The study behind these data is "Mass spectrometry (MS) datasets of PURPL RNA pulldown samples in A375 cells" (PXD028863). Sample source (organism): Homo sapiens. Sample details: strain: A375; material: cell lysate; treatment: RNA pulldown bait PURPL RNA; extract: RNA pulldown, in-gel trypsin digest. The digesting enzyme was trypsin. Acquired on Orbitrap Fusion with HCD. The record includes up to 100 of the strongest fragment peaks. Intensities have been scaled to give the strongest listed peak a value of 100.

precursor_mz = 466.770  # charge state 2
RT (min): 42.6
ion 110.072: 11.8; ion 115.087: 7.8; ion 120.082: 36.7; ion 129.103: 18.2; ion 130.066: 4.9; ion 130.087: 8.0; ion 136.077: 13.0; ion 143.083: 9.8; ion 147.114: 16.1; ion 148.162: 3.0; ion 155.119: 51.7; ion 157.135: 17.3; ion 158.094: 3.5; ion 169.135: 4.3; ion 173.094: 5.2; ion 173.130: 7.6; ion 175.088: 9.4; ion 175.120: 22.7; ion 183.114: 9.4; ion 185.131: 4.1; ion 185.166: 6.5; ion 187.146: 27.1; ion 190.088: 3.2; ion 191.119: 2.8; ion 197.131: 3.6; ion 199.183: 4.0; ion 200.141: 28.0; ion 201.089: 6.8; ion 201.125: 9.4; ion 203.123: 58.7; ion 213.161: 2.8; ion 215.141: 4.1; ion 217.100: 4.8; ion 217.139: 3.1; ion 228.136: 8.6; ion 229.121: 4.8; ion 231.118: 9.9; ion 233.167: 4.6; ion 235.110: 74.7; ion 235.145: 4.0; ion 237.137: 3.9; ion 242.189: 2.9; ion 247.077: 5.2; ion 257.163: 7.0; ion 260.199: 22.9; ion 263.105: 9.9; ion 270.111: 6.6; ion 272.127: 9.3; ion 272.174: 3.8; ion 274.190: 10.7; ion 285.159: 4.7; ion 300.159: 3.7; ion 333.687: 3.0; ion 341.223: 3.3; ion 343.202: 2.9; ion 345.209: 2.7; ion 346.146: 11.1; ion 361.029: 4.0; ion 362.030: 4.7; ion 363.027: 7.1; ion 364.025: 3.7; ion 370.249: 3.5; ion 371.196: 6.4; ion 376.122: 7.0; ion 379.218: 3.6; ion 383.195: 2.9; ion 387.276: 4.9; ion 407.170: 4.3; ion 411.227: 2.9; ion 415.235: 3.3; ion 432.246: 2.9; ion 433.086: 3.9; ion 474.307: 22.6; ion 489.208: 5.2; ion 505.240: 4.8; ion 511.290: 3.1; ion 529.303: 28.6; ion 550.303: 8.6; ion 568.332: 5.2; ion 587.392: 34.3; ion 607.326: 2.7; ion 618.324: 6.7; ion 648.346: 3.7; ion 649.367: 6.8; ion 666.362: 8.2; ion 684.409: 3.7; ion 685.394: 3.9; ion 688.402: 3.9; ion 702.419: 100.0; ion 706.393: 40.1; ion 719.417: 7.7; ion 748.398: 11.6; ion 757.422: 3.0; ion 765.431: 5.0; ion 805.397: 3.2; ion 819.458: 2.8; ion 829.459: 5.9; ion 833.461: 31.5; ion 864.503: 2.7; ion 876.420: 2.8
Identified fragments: 175.120 -> y1, 274.190 -> y2, 387.276 -> y3, 474.307 -> y4, 587.392 -> y5, 702.419 -> y6, 833.461 -> y7, 231.118 -> b2, 346.146 -> b3, 158.094 -> y1-NH3, 257.163 -> y2-NH3, 370.249 -> y3-NH3, 684.409 -> y6-H2O, 685.394 -> y6-NH3, 343.202 -> y6-NH3++, 203.123 -> a2
Rank 1: VMDLSIVR, confident, 99%
Cleavages seen: 7 of 7
Source protein: Nuclear factor NF-kappa-B p100 subunit (NFKB2, Q00653)
Taxon: Homo sapiens
Likely interfering peptide: DFAAEVVHPGDLK, charge 3, m/z 466.58; its peaks: 147.114 -> y1, 260.199 -> y2, 263.105 -> b2, 432.246 -> y4, 529.303 -> y5, 666.362 -> y6, 765.431 -> y7, 864.503 -> y8